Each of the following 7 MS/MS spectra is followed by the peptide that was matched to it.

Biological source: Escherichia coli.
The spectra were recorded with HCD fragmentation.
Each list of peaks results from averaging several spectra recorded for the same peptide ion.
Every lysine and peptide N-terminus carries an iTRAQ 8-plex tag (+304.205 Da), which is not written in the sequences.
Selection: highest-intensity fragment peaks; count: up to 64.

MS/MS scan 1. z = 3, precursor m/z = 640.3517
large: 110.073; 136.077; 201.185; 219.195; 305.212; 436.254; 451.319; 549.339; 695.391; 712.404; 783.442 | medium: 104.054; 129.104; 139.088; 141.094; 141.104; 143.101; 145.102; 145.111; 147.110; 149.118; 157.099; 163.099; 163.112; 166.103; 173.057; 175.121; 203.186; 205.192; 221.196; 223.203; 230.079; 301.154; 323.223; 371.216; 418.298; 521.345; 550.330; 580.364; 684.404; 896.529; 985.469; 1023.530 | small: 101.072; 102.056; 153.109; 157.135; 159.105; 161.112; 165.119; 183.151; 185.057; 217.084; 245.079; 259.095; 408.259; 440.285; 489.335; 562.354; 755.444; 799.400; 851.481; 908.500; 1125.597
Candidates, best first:
* MLYAIN(+0.98)GGVDEK (confidence 0.99)
PTMs: deamidation on N6 | Intensity explained: 58%
Assignments:
- immonium E, 102.06
- immonium M, 104.05
- internal GV-CO, 129.10
- immonium Y, 136.08
- internal GV, 157.10
- internal N(+0.98)G, 173.06
- internal DE-CO, 217.08
- internal N(+0.98)GG, 230.08
- internal DE, 245.08
- cleaved tag, 305.21
- a1, 408.26
- b1, 436.25
- y1, 451.32
- a2, 521.35
- b2, 549.34
- y2-H2O, 562.35
- y2, 580.36
- a3, 684.40
- y3, 695.39
- b3, 712.40
- a4, 755.44
- b4, 783.44
- y5, 851.48
- b5, 896.53
- y6, 908.50
- y7, 1023.53
- b8, 1125.60

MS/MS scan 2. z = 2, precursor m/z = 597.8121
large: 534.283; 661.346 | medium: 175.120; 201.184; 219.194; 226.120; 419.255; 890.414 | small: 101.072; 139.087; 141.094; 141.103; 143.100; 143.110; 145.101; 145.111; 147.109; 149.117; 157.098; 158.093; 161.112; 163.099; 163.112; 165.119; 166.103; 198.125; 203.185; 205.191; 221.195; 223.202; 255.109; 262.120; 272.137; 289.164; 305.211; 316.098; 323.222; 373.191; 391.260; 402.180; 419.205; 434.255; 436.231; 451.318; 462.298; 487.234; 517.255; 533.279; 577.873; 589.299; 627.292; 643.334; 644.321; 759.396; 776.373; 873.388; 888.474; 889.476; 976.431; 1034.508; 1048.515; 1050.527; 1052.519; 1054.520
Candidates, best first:
* NDPQFNR (confidence 0.99)
PTMs: only the fixed ones | Intensity explained: 61%
Assignments:
- immonium Q, 101.07
- y1-NH3, 158.09
- y1, 175.12
- internal PQ-CO, 198.13
- internal PQ, 226.12
- internal FN, 262.12
- y2-NH3, 272.14
- y2, 289.16
- cleaved tag, 305.21
- internal PQF, 373.19
- a1, 391.26
- y3-NH3, 419.21
- b1, 419.26
- y3, 436.23
- internal PQFN, 487.23
- b2-NH3, 517.26
- b2, 534.28
- prec-NH3 2+, 589.30
- y5-NH3, 644.32
- y5, 661.35
- b4, 759.40
- y6, 776.37

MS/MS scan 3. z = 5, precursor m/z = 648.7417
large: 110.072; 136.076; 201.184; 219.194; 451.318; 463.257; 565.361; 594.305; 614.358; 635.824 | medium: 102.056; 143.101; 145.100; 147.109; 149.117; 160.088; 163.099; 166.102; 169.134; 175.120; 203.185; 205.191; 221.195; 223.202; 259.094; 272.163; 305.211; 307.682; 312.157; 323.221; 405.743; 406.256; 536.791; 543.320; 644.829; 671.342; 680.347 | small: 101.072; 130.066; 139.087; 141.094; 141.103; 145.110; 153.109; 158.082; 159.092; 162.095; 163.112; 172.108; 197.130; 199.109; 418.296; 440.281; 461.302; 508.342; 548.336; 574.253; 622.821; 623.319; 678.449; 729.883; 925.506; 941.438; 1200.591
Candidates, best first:
* THAPVDFDTAVASTITSHDAGYINK (confidence 0.99)
PTMs: only the fixed ones | Intensity explained: 59%
Assignments:
- immonium H, 110.07
- immonium Y, 136.08
- internal PV-CO, 169.13
- internal PV, 197.13
- b2 2+, 272.16
- cleaved tag, 305.21
- b3 2+, 307.68
- internal PVD, 312.16
- b5 2+, 405.74
- y1, 451.32
- b6 2+, 463.26
- b7 2+, 536.79
- b2, 543.32
- y2-NH3, 548.34
- y2, 565.36
- internal PVDFD, 574.25
- b8 2+, 594.31
- b3, 614.36
- b9-H2O 2+, 635.82
- b9 2+, 644.83
- b10-H2O 2+, 671.34
- y3, 678.45
- b10 2+, 680.35
- b11 2+, 729.88
- b6, 925.51

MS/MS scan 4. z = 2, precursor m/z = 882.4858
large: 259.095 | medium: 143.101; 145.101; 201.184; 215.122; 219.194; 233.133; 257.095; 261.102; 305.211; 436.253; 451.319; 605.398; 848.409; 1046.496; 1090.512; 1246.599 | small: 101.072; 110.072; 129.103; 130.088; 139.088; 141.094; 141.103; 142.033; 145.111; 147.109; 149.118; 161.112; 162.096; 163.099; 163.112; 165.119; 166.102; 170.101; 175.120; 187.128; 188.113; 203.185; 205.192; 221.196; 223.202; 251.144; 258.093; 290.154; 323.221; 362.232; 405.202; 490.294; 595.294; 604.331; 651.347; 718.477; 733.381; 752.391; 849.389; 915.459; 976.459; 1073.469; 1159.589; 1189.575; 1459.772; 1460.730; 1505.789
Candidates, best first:
* MTNTYMLPGK (confidence 0.90)
PTMs: only the fixed ones | Intensity explained: 15%
Assignments:
- cleaved tag, 305.21
- b1, 436.25
- y1, 451.32
- y3, 605.40
- b3, 651.35
- y4, 718.48
- b4, 752.39
- b5, 915.46
- b6, 1046.50
- b7, 1159.59

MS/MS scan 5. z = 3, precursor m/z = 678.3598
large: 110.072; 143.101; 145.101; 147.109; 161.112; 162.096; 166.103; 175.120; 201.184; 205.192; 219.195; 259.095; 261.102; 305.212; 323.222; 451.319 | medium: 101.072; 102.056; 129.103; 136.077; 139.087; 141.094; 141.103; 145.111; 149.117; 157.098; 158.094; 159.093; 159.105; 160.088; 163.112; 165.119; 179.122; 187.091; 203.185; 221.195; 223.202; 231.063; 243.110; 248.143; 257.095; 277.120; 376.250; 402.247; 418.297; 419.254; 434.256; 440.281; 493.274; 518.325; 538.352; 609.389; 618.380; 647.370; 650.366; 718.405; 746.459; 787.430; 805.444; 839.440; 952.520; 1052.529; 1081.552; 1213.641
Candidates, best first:
* NVEASFELN(+0.98)DASK (confidence 0.99)
PTMs: deamidation on N9 | Intensity explained: 19%
Assignments:
- immonium E, 102.06
- cleaved tag, 305.21
- b1, 419.25
- y1, 451.32
- b2, 518.33
- y2, 538.35
- y3, 609.39
- b3, 647.37
- b4, 718.41
- b5-H2O, 787.43
- b5, 805.44
- y5, 839.44
- b6, 952.52
- b7, 1081.55

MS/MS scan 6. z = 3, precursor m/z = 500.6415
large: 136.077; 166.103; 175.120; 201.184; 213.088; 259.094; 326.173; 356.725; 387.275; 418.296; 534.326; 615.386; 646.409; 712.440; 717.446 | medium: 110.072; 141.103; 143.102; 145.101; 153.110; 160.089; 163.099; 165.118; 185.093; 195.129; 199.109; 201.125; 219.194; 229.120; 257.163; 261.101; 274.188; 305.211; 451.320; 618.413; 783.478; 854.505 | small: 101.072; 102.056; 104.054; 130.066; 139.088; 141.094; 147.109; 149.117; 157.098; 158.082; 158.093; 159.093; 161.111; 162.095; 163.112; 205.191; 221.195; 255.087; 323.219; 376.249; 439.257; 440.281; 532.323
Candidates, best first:
* LDLAAPDIIVR (confidence 0.99)
PTMs: only the fixed ones | Intensity explained: 55%
Assignments:
- y1-NH3, 158.09
- y1, 175.12
- internal PD-CO, 185.09
- internal DL-CO, 201.13
- internal PD, 213.09
- internal DL, 229.12
- y2-NH3, 257.16
- y2, 274.19
- cleaved tag, 305.21
- internal PDI, 326.17
- y6 2+, 356.73
- y3, 387.28
- b1, 418.30
- internal PDII, 439.26
- y5, 615.39
- a3, 618.41
- b3, 646.41
- y6, 712.44
- b4, 717.45
- y7, 783.48
- y8, 854.51

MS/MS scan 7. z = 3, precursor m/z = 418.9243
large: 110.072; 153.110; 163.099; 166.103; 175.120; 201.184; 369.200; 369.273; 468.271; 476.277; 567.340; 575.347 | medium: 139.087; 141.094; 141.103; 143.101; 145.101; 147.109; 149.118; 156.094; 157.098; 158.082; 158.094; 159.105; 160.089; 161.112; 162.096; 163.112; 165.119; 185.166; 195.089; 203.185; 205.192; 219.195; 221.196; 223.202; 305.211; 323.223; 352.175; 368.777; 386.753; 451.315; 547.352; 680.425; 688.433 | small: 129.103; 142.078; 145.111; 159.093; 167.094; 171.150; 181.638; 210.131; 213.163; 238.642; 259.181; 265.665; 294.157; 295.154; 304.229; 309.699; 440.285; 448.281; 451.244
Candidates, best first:
* NGVIVVGHR (confidence 0.99)
PTMs: only the fixed ones | Intensity explained: 40%
Assignments:
- immonium H, 110.07
- y1-NH3, 158.09
- y1, 175.12
- internal VGH, 294.16
- y2-NH3, 295.15
- cleaved tag, 305.21
- y3-NH3, 352.18
- y3, 369.20
- a2, 448.28
- y4-NH3, 451.24
- y4, 468.27
- b2, 476.28
- a3, 547.35
- y5, 567.34
- b3, 575.35
- y6, 680.43
- b4, 688.43